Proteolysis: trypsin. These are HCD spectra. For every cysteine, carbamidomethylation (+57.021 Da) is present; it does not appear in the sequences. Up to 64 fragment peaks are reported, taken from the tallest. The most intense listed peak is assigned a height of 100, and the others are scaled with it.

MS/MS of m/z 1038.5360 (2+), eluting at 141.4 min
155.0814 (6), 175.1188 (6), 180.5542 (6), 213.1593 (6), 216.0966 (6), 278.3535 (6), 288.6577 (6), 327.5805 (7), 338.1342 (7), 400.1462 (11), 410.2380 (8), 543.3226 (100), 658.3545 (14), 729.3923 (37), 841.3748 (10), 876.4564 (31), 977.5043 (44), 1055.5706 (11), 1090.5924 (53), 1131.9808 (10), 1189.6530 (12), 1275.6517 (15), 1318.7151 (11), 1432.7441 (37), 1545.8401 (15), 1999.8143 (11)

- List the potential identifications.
  1. DSQSLLDQVITFAN[Deamidated]GPLTR, probability 99%

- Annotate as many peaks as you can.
  int GP = 155.0814, y1 = 175.1188, int VI = 213.1593, int SQ = 216.0966, b4-H2O = 400.1462, y5 = 543.3226, y6 = 658.3545, y7 = 729.3923, y8 = 876.4564, y9 = 977.5043, y10 = 1090.5924, y11 = 1189.6530, y13 = 1432.7441, y14 = 1545.8401

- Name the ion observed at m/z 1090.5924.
  The ion observed at m/z 1090.5924 is y10. It represents the last 10 residues (ITFANGPLTR), charge 1+.

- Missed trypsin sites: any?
  Count: 0.

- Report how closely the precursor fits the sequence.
  Error in ppm: +1.9 (calculated m/z 1038.5340).